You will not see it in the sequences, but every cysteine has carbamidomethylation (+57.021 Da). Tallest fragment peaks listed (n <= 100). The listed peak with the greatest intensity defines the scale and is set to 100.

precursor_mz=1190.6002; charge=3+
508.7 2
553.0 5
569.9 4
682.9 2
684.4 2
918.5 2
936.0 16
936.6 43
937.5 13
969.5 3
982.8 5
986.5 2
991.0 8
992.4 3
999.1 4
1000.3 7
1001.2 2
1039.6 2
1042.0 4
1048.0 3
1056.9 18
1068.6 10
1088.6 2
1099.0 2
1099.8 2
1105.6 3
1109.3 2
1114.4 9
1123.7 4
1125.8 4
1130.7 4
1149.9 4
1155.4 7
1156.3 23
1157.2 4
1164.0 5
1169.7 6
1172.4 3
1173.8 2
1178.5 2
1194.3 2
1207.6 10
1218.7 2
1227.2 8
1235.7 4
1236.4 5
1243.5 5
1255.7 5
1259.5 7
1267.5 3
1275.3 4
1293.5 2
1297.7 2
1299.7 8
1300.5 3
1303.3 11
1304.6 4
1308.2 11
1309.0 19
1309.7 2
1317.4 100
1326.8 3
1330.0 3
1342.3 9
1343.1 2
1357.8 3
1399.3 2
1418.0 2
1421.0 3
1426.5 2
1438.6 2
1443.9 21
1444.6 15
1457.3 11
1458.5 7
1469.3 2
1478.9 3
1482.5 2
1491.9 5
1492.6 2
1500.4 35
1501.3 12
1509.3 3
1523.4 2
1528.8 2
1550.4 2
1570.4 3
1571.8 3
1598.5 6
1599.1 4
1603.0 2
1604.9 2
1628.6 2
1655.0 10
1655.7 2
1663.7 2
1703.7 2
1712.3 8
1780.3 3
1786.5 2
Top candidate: MFSPSPAHFGAEPNTNTNVIDWGYPGVLPVINK - 99%
Mass error: +9.5 ppm | Cleavages seen: 16 of 32 | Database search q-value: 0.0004
Fragment ions:
* 936.6 = y9+
* 1156.3 = y11+
* 1342.3 = y12+
* 1457.3 = y13+
* 1570.4 = y14+
* 1255.7 = y23++
* 1357.8 = y25++
* 1426.5 = y26++
* 1068.6 = y30+++
* 1786.5 = b17+
* 1056.9 = b20++
* 1114.4 = b21++
* 1207.6 = b22++
* 1235.7 = b23++
* 1317.4 = b24++
* 1443.9 = b27++
* 1500.4 = b28++
* 1598.5 = b30++
* 1655.0 = b31++
* 1712.3 = b32++
* 553.0 = y5-NH3+
* 1308.2 = b24-H2O++
* 991.0 = y18-H2O++ or b19-H2O++
* 937.5 = y9+ isotope
* 1157.2 = y11+ isotope

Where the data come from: Taxon: Trichococcus patagoniensis. Sample conditions: strain: DSM 18806T; material: cells; treatment: growth at 30 °C; extract: French press lysate, in-gel tryptic digest; fraction: gel slice b. Digestion was done with trypsin. Spectra from LTQ Orbitrap, fragmentation method CID. MS2 resolution: low (0.5 m/z tolerance).